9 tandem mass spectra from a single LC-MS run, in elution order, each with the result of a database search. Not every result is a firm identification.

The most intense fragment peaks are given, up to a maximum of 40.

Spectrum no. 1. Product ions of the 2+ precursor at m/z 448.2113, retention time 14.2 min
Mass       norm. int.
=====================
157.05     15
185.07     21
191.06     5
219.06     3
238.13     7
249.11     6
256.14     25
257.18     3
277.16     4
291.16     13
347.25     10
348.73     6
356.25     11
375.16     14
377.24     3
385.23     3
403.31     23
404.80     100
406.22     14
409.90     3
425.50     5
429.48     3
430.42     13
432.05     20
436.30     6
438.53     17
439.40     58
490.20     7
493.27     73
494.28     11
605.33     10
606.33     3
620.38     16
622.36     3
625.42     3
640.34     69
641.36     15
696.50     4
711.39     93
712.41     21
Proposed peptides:
1) SPAFSN[+0.9840]GSK (confidence 99%)
PTMs: deamidation on N6 | Calculated mass: 894.4083 Da | Precursor error: -0.3 ppm | Residues whose order the peaks leave open: G7-K9
Labelled peaks: 291.16 y3, 406.22 y4, 493.27 y5, 640.34 y6, 711.39 y7, 356.25 y7++, 404.80 y8++, 185.07 b2, 256.14 b3, 403.31 b4, 490.20 b5, 605.33 b6, 622.36 y6-H2O, 347.25 y7-H2O++, 238.13 b3-H2O, 385.23 b4-H2O, 157.05 a2, 439.40 precursor-H2O++, 494.28 y5 isotope, 606.33 b6 isotope, 641.36 y6 isotope, 712.41 y7 isotope

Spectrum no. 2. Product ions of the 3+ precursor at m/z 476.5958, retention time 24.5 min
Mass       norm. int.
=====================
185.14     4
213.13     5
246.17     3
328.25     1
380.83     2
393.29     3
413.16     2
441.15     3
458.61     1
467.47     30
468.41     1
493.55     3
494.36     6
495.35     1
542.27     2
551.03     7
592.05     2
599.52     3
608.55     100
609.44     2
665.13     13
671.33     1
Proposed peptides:
1) VLDN[+0.9840]GTVQKPEVK (confidence 85%)
PTMs: deamidation on N4 | Calculated mass: 1426.7668 Da | Precursor error: -0.8 ppm | Residues whose order the peaks leave open: G5-E11, V12-K13
Labelled peaks: 246.17 y2, 493.55 y9++, 551.03 y10++, 608.55 y11++, 665.13 y12++, 213.13 b2, 592.05 b11++, 599.52 y11-H2O++, 185.14 a2

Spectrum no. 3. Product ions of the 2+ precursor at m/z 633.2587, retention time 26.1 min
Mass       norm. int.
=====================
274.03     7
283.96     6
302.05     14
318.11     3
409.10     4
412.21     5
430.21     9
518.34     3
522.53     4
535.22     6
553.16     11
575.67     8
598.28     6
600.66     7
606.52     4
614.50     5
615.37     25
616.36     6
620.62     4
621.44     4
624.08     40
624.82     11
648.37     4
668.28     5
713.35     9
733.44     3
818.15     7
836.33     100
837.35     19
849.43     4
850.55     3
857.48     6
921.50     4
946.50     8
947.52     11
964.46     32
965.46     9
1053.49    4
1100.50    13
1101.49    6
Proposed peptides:
1) DWKPAN[+0.9840]GSGGEM[+15.9949] (confidence 99%)
PTMs: deamidation on N6 and oxidation on M12 | Calculated mass: 1264.5030 Da | Precursor error: -0.1 ppm | Residues whose order the peaks leave open: P4-A5, G7-S8, G9-E11
Labelled peaks: 409.10 y4, 553.16 y6, 668.28 y7, 836.33 y9, 964.46 y10, 575.67 y11++, 302.05 b2, 430.21 b3, 598.28 b5, 713.35 b6, 857.48 b8, 1100.50 b11, 535.22 y6-H2O, 946.50 y10-H2O, 412.21 b3-H2O, 624.08 precursor-H2O++, 837.35 y9 isotope, 965.46 y10 isotope, 1101.49 b11 isotope

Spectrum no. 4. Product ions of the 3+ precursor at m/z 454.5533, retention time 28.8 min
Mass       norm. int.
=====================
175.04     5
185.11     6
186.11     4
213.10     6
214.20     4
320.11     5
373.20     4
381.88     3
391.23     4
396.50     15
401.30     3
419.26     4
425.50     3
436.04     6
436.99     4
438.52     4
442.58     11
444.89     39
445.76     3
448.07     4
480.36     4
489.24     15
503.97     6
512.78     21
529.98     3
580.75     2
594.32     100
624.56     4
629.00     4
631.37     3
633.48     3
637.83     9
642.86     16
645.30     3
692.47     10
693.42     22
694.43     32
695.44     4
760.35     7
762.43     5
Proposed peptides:
1) SSYENLQN[+0.9840]HIR (confidence 70%)
2) SSYENLQ[+0.9840]NHIR (confidence 15%)
3) SSYEN[+0.9840]LQNHIR (confidence 10%)
Labelled peaks under the best match: 391.23 y6++, 512.78 y8++, 396.50 y9+++, 637.83 y10++, 694.43 b6, 320.11 b3-H2O, 594.32 y9++ or b10++, 695.44 b6 isotope

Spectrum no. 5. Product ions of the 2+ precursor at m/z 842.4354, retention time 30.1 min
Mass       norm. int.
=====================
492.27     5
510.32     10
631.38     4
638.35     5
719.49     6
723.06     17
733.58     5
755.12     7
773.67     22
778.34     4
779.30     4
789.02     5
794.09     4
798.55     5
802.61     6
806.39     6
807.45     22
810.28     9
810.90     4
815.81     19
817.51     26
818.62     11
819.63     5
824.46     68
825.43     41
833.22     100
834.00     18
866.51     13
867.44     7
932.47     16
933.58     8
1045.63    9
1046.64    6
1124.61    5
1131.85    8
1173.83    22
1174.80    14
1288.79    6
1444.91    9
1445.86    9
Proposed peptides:
1) HTGVDKLDSVQTIGGR at M+1 (confidence 80%)
Labelled peaks: 631.38 y6, 817.51 y8, 932.47 y9, 1045.63 y10, 1173.83 y11, 1288.79 y12, 1444.91 y14, 723.06 y14++, 773.67 y15++, 510.32 b5, 638.35 b6, 866.51 b8, 755.12 b15++, 492.27 b5-H2O, 733.58 b7-H2O, 833.22 precursor-H2O++, 818.62 y8 isotope, 867.44 b8 isotope, 933.58 y9 isotope, 1046.64 y10 isotope, 1174.80 y11 isotope, 1445.86 y14 isotope

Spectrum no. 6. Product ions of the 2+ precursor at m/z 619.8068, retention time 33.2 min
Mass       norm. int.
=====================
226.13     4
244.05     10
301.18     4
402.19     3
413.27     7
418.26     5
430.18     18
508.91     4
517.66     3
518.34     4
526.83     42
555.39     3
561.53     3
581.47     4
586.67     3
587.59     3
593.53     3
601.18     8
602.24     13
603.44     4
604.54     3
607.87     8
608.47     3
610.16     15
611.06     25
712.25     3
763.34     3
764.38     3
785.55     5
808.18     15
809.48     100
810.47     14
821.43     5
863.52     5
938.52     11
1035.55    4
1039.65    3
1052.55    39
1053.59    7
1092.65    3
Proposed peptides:
1) SVNEPMYTGLK (confidence 99%)
PTMs: none | Calculated mass: 1237.6013 Da | Precursor error: -1.8 ppm | Termini: one end was not made by the enzyme | Residues whose order the peaks leave open: S1-V2, P5-M6, T8-L10
Labelled peaks: 418.26 y4, 581.47 y5, 809.48 y7, 938.52 y8, 1052.55 y9, 526.83 y9++, 301.18 b3, 430.18 b4, 821.43 b7, 1092.65 b10, 1035.55 y9-NH3, 413.27 b4-NH3, 402.19 a4, 611.06 precursor-H2O++, 810.47 y7 isotope, 1053.59 y9 isotope

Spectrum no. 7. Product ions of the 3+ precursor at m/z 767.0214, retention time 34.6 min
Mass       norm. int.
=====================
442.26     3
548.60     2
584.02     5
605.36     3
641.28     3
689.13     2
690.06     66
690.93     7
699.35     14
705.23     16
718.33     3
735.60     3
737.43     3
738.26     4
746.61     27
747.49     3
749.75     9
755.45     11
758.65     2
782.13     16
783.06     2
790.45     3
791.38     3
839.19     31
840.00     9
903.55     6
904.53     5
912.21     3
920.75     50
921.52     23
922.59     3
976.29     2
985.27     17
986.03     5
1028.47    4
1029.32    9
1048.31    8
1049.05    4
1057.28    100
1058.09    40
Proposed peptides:
1) SVGSEYNALPNAEEKQN[+0.9840]YER (confidence 40%)
2) SVGSEYNALPN[+0.9840]AEEKQNYER (confidence 40%)
3) SVGSEYNALPNAEEKQ[+0.9840]NYER (confidence 15%)
Labelled peaks under the best match: 641.28 y10++, 690.06 y11++, 746.61 y12++, 782.13 y13++, 839.19 y14++, 920.75 y15++, 985.27 y16++, 1028.47 y17++, 1057.28 y18++, 705.23 y18+++, 442.26 b5-H2O, 605.36 b6-H2O, 1048.31 y18-H2O++ or y18-NH3++

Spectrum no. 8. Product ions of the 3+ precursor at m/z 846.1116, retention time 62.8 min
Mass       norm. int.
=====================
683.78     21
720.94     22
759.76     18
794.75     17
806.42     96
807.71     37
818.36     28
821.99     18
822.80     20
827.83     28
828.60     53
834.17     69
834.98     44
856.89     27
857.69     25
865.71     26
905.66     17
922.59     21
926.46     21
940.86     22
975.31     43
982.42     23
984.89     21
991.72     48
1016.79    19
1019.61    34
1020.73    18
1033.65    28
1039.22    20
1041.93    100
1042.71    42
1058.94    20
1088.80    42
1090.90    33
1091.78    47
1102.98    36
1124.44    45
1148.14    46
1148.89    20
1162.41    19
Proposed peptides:
1) QILVTTN[+0.9840]DKVGEFANVTTALSDAK (confidence 80%)
2) QILVTTNDKVGEFAN[+0.9840]VTTALSDAK (confidence 10%)
Labelled peaks under the best match: 806.42 y8, 905.66 y9, 1019.61 y10, 683.78 y13++, 991.72 y19++, 1041.93 y20++, 1091.78 y21++, 1148.14 y22++, 759.76 b14++, 1102.98 b21++, 1020.73 y10 isotope

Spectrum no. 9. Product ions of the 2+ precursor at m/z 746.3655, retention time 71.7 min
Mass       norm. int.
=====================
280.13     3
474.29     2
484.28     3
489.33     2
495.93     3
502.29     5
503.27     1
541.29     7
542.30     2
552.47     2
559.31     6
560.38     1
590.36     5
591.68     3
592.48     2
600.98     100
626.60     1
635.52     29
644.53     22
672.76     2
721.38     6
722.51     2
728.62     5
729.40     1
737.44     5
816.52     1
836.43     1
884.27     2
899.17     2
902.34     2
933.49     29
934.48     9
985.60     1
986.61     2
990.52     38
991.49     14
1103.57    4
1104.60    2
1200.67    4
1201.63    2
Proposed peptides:
1) FGSPLGPDMTNSIR (confidence 99%)
PTMs: none | Calculated mass: 1490.7188 Da | Precursor error: -1.6 ppm | Termini: one end was not made by the enzyme | Residues whose order the peaks leave open: F1-G2, P7-D8, N11-R14
Labelled peaks: 489.33 y4, 590.36 y5, 721.38 y6, 933.49 y8, 990.52 y9, 495.93 y9++, 1103.57 y10, 1200.67 y11, 600.98 y11++, 644.53 y12++, 502.29 b5, 559.31 b6, 902.34 b9, 635.52 y12-H2O++, 484.28 b5-H2O, 541.29 b6-H2O, 737.44 precursor-H2O++, 503.27 b5 isotope, 542.30 b6-H2O isotope, 560.38 b6 isotope, 722.51 y6 isotope, 934.48 y8 isotope, 991.49 y9 isotope, 1104.60 y10 isotope, 1201.63 y11 isotope

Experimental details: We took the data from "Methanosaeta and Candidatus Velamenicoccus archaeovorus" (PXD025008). Conditions of this sample: run type: fraction series; organism: Methanosaeta and Candidatus Velamenicoccus archaeovorus (enrichment culture); material: cells; medium: methanogenic medium with limonene as carbon source; fraction: gel slice 10. Enzyme: trypsin. Acquisition details: instrument LTQ Orbitrap Velos, fragmentation CID. Fragment masses are of low resolution, good to about 0.5 m/z.